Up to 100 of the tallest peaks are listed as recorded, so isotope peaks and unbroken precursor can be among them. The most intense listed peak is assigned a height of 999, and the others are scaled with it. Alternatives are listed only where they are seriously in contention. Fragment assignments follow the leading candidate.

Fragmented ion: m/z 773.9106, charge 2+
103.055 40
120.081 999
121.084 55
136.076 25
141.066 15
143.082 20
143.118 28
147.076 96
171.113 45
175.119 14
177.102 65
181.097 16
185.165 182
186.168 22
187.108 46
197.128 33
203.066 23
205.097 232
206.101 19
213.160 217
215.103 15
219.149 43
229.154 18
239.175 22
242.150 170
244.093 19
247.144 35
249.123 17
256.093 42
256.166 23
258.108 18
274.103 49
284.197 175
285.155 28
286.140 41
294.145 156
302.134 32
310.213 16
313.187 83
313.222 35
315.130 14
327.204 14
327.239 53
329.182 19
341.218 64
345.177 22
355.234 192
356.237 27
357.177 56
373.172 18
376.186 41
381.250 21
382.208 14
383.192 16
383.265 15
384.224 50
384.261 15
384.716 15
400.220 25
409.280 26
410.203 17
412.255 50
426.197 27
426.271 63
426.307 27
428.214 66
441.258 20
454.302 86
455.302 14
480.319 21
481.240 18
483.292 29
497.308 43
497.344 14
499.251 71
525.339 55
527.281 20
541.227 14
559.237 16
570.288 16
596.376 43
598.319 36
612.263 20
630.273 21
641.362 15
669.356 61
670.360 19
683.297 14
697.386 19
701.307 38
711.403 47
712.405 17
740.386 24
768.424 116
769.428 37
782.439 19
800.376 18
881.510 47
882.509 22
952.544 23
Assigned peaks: 120.081 is immonium F, 205.097 is internal FG, 213.160 is b2+, 355.234 is b4+, 185.165 is a2+, 284.197 is b3+, 242.150 is internal VAA, 294.145 is y3+, 768.424 is b9+, 147.076 is y2+, 454.302 is b5+, 313.187 is internal AAVA, 177.102 is internal FG-CO, 341.218 is internal VAAV, 357.177 is internal VAAD, 121.084 is immonium F isotope, 525.339 is b6+, 327.239 is a4+, 274.103 is internal ASD, 711.403 is b8+, 881.510 is b10+, 187.108 is internal DV-CO, 171.113 is internal VA, 596.376 is b7+, 219.149 is internal VF-CO, 256.093 is internal ASD-H2O, 286.140 is internal DGL, 769.428 is b9+ isotope, 247.144 is internal VF, 302.134 is internal SDV, 143.118 is internal VA-CO, 426.307 is a5+, 356.237 is b4+ isotope, 203.066 is internal SD, 952.544 is b11+, 882.509 is b10+ isotope, 186.168 is a2+ isotope, 143.082 is internal AA, 244.093 is internal ADG, 329.182 is internal GLAS, 206.101 is internal FG isotope, 258.108 is internal AAD, 373.172 is internal ASDV, 712.405 is b8+ isotope, 215.103 is internal DV, 455.302 is b5+ isotope, 497.344 is a6+, 315.130 is internal AADG
Match: IVAAVAADGLASDVFGA
Match probability: 99%
PTMs: none
Calculated mass: 1545.8039 Da
Precursor mass error: +1.8 ppm
Explained intensity: 74%
Backbone bonds with an ion: 12 of 16
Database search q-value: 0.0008
Organism: Synechococcus elongatus

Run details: The analysed material came from Synechococcus elongatus PCC 7942 = FACHB-805. Recorded for this sample: strain: PCC 7942; material: isolated thylakoid membranes; genotype: wild type; medium: BG11; treatment: growth light (40 µmol photons m-2 s-1); time: 14 days. Protein digestion was performed with trypsin. Mass spectrometer: Q Exactive.